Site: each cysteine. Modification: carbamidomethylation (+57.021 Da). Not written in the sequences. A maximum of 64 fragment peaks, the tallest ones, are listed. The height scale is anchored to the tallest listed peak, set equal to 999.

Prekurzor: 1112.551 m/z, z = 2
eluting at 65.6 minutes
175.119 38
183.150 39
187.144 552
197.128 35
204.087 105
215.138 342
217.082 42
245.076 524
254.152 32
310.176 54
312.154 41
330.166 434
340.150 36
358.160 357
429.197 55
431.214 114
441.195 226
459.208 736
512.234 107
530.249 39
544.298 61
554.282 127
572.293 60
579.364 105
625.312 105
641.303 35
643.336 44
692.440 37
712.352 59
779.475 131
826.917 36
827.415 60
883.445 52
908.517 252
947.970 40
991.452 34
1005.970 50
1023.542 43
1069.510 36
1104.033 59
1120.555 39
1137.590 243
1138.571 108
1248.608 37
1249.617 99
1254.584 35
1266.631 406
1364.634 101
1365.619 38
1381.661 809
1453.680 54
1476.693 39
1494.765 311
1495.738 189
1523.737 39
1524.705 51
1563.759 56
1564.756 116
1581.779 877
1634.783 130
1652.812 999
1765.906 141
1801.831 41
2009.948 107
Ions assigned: 310.176 (y2 +YK) | 579.364 (y4 +RL) | 692.440 (y5 +L) | 779.475 (y6 +S) | 908.517 (y7 +E) | 1023.542 (y8 +D) | 1137.590 (y9 +N) | 1266.631 (y10 +E) | 1381.661 (y11 +D) | 1494.765 (y12 +I) | 1581.779 (y13 +S) | 1652.812 (y14 +A) | 826.917 (y14++) | 1765.906 (y15 +I) | 883.445 (y15++) | 947.970 (y16++ +E) | 2009.948 (y17 +D) | 215.138 (b2 +TI) | 330.166 (b3 +D) | 459.208 (b4 +E) | 572.293 (b5 +I) | 643.336 (b6 +A) | 1801.831 (b16) | 1120.555 (y9-NH3) | 1248.608 (y10-H2O) | 1249.617 (y10-NH3) | 1364.634 (y11-NH3) | 1563.759 (y13-H2O) | 1564.756 (y13-NH3) | 1634.783 (y14-H2O) | 197.128 (b2-H2O) | 312.154 (b3-H2O) | 441.195 (b4-H2O) | 554.282 (b5-H2O) | 625.312 (b6-H2O) | 712.352 (b7-H2O) | 1069.510 (b10-H2O) | 187.144 (a2) | 431.214 (a4) | 544.298 (a5) | 1104.033 (precursor-NH3++) | 217.082 (int(ES)) | 245.076 (int(DE)) | 340.150 (int(IDE-H2O)) | 358.160 (int(IDE)) | 429.197 (int(DEIA)) | 827.415 (y14++ iso1)
Putative IDs:
1. TIDEIASIDENDESLRLYK, probability 99%
Bonds covered: 16 of 18
Precursor neutral mass: 2223.087 Da
Order not shown by the fragments: T1-I2, Y18-K19

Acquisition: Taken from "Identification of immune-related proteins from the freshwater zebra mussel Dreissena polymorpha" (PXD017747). Material from Dreissena polymorpha was analysed. Digest: trypsin. The data come from Q Exactive HF.